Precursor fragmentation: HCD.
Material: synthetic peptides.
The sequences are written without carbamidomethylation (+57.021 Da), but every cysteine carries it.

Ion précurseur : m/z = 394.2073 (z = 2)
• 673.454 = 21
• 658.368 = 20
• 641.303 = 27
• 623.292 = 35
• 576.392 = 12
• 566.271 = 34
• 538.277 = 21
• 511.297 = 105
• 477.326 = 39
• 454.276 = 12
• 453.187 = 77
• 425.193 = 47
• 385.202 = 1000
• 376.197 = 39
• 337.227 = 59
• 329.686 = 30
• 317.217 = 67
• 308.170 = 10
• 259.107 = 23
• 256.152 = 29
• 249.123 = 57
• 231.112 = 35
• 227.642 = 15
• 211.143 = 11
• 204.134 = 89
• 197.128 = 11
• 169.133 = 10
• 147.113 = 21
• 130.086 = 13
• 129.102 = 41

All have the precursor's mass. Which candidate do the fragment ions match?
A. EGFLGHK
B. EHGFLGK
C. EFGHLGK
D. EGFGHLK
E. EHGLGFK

Option: C; peptide: EFGHLGK.

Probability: 99%
What each peak is: y1-H2O = 129.102 | y1-NH3 = 130.086 | y1 = 147.113 | y2 = 204.134 | y4(2+) = 227.642 | a2 = 249.123 | y5(2+) = 256.152 | b2-H2O = 259.107 | internal-GHL = 308.170 | y3 = 317.217 | y6(2+) = 329.686 | precursor-H2O(2+) = 385.202 | b4-H2O = 453.187 | y4 = 454.276 | y5 = 511.297 | b5-H2O = 566.271 | b6-H2O = 623.292 | b6 = 641.303 | y6 = 658.368